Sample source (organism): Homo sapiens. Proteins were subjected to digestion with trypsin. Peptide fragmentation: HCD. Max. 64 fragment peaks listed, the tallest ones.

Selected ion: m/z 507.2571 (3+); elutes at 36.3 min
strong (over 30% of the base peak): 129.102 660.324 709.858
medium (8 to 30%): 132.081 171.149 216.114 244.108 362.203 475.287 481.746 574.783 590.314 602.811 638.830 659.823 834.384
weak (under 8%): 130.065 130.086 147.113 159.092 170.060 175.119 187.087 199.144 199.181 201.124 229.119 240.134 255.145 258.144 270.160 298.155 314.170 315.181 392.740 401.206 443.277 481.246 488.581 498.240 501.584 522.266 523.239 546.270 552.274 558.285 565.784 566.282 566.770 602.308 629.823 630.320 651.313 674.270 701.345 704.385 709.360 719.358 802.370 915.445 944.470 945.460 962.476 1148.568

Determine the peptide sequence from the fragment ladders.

The precursor has m/z 507.2571 and charge 3+, which gives a neutral mass of 1518.749 Da.

y series from the C-terminal end, starting value H2O + H+ (19.018):
y1 147.113: +128.095 = K
y3 362.203: +215.090 = possibly N + T, or Q + S (order not shown)
y4 475.287: +113.084 = L/I
y5 590.314: +115.027 = D
y6 719.358: +129.044 = E
y7 834.384: +115.026 = D
y8 962.476: +128.092 = K
y9 1148.568: +186.092 = W
How far from the last y ion to MH+? 371.19 = unidentified residues

We read the b series from the N-terminus, starting from a proton (1.007):
b2 244.108: +243.101 = possibly D + Q, or E + N, or G + W (order not shown)
b4 558.285: +314.177 = possibly K + W (order not shown)

Across the two ladders, b 244.108 to the complement of y 1148.568: 128.09 = K

Together the steps give {243.101}KWKDEDL{215.090}K, with each open stretch written as its mass. I and L are not distinguished.

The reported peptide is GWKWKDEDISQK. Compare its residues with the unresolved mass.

243.101: GW, 243.101 by calculation
215.090: SQ, 215.091 by calculation
Total: 1518.747 Da calculated, 1518.749 Da from the precursor.

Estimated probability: 99%
Annotated peaks:
129.102 y(1)-H2O
130.086 y(1)-NH3
147.113 y(1)
159.092 immonium W
216.114 a(2)
244.108 b(2)
258.144 y(2)-NH3
362.203 y(3)
401.206 b(6)^2+
443.277 internal-KWK
475.287 y(4)
481.746 y(8)^2+
501.584 parent-NH3^3+
523.239 b(8)^2+
558.285 b(4)
574.783 y(9)^2+
590.314 y(5)
629.823 y(10)-H2O^2+
630.320 y(10)-NH3^2+
638.830 y(10)^2+
701.345 y(6)-H2O
719.358 y(6)
834.384 y(7)
944.470 y(8)-H2O
945.460 y(8)-NH3
962.476 y(8)
1148.568 y(9)